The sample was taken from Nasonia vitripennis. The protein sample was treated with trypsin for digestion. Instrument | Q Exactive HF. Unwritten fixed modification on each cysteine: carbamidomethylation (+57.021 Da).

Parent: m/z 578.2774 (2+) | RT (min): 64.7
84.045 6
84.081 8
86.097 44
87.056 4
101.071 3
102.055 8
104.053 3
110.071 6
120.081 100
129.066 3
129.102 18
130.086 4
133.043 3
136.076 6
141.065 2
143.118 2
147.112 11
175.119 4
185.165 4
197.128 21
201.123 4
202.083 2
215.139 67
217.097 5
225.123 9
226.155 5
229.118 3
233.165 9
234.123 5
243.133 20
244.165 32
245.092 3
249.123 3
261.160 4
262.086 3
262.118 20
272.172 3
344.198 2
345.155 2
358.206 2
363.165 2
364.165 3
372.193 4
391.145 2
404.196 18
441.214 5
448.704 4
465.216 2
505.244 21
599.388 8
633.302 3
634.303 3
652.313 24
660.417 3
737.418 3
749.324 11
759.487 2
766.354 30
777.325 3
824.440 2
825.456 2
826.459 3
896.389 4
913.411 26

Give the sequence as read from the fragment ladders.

Precursor neutral mass is 1154.540 Da (m/z 578.2774, charge state 2+).

Here is the y series, read from the C-terminus and starting from water plus a proton (19.018):
y1 147.112: +128.094 = K
y2 244.165: +97.053 = P
y3 404.196: +160.031 = C(+57.02)
y4 505.244: +101.048 = T
y5 652.313: +147.069 = F
y6 766.354: +114.041 = N
The gap from the last y ion to the whole peptide (MH+) is 389.19, which corresponds to unidentified residues

Partial sequence: <389.19>NFTCPK.

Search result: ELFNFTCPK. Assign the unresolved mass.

- ELF: calculated 389.195, observed 389.19
The peptide's calculated mass is 1154.543 Da.

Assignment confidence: near certain, 99%
Peak labels:
- imm E-H2O, 84.05
- imm K-NH3, 84.08
- imm L/I, 86.10
- imm N, 87.06
- a1, 102.06
- imm F, 120.08
- y1-H2O, 129.10
- y1-NH3, 130.09
- imm C(cam), 133.04
- y1, 147.11
- a2, 215.14
- b2-H2O, 225.12
- y2-H2O, 226.16
- internal LF-CO, 233.17
- internal FN-CO, 234.12
- b2, 243.13
- y2, 244.17
- internal FT, 249.12
- internal LF, 261.16
- internal TC, 262.09
- internal FN, 262.12
- internal NFT-H2O, 345.16
- internal NFT, 363.17
- b3-H2O, 372.19
- y3, 404.20
- y7-NH3²⁺, 448.70
- y4, 505.24
- b5-H2O, 633.30
- y5-H2O, 634.30
- y5, 652.31
- y6-NH3, 749.32
- y6, 766.35
- y7-NH3, 896.39